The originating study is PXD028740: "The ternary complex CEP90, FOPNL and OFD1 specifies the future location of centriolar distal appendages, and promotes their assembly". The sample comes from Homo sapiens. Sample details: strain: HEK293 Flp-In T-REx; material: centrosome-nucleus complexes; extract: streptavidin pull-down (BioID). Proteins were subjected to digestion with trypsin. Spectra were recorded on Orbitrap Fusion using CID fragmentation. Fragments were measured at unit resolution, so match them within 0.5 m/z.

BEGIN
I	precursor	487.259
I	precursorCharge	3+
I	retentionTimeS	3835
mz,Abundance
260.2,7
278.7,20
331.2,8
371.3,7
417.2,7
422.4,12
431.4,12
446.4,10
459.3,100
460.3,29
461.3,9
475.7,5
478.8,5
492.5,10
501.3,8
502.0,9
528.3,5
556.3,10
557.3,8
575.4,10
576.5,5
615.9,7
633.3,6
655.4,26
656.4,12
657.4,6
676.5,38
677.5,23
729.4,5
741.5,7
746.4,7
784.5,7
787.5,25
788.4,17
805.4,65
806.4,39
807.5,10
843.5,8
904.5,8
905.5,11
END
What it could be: {"KC(cam)AVPVETEWLK": 0.99}
Theoretical neutral mass: 1458.7541 Da
Matched intensity: 69%
Backbone bonds with an ion: 7 of 11
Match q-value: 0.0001
Source protein: Protein ELYS (AHCTF1, Q8WYP5)
Location: 1260-1271
Organism: Homo sapiens
Precursor neutral mass: 1458.755 Da
Order not fixed by the main ion series: K1-V4, L11-K12
Explained peaks: 260.2 is y(2) | 446.4 is y(3) | 575.4 is y(4) | 676.5 is y(5) | 805.4 is y(6) | 904.5 is y(7) | 501.3 is y(8)²⁺ | 459.3 is b(4) | 556.3 is b(5) | 278.7 is b(5)²⁺ | 655.4 is b(6) | 784.5 is b(7) | 787.5 is y(6)-H2O | 492.5 is y(8)-H2O²⁺ | 460.3 is b(4) 13C | 576.5 is y(4) 13C | 656.4 is b(6) 13C | 806.4 is y(6) 13C